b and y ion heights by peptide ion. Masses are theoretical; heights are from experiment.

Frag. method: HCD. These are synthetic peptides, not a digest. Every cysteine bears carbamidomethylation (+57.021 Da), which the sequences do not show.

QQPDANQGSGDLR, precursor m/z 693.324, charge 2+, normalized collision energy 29
175.119=4 y1
257.124=22 b2
288.203=36 y2
460.251=3 y4
547.283=4 y5
565.265=55 y11^2+
604.305=18 y6
732.363=9 y7
846.406=15 y8
917.444=16 y9
1032.470=7 y10
1129.523=100 y11

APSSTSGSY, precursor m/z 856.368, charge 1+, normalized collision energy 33
169.097=84 b2
182.081=27 y1
256.129=57 b3
269.113=40 y2
343.161=67 b4
444.209=77 b5
531.241=34 b6
588.262=44 b7
675.294=51 b8
785.331=100 y8

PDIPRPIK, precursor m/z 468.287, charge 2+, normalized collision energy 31
147.113=21 y1
213.087=100 b2
326.171=13 b3
357.250=5 y3
362.247=9 y6^2+
395.235=3 b7^2+
513.351=4 y4
610.404=96 y5
723.488=31 y6
789.462=6 b7
838.515=39 y7

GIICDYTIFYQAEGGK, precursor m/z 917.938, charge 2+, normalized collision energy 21
147.113=2 y1
171.113=9 b2
204.134=4 y2
261.156=19 y3
284.197=18 b3
390.198=11 y4
444.228=9 b4
461.235=20 y5
559.254=10 b5
589.294=19 y6
722.318=15 b6
752.357=42 y7
776.343=37 y13^2+
823.365=20 b7
832.885=57 y14^2+
899.426=100 y8
936.450=19 b8
1012.510=43 y9
1083.518=10 b9
1113.557=53 y10
1246.581=5 b10
1276.621=28 y11
1374.640=7 b11
1391.648=40 y12
1445.677=4 b12
1551.678=45 y13
1574.720=6 b13
1664.762=4 y14
1688.762=1 b15

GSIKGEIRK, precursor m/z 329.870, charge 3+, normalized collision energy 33
145.061=6 b2
147.113=17 y1
208.653=6 y3^2+
258.145=5 b3
301.685=16 y5^2+
303.214=10 y2
343.198=1 b7^2+
365.732=23 y6^2+
386.240=5 b4
416.298=30 y3
422.274=3 y7^2+
545.341=8 y4
602.362=100 y5
730.457=19 y6

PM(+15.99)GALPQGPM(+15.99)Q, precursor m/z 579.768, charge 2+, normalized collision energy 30
147.076=100 y1
245.095=34 b2
294.112=17 y2
302.117=21 b3
373.154=50 b4
391.165=42 y3
448.186=50 y4
486.238=68 b5
576.245=4 y5
583.291=6 b6
673.297=63 y6
711.349=20 b7
768.371=29 b8

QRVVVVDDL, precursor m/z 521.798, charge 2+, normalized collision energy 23
132.102=40 y1
247.129=59 y2
285.167=7 b2
291.690=8 b5^2+
341.224=14 b6^2+
362.156=32 y3
384.235=3 b3
398.737=12 b7^2+
456.251=49 b8^2+
461.224=19 y4
483.304=34 b4
560.293=8 y5
582.372=99 b5
681.441=100 b6
796.468=70 b7
911.495=74 b8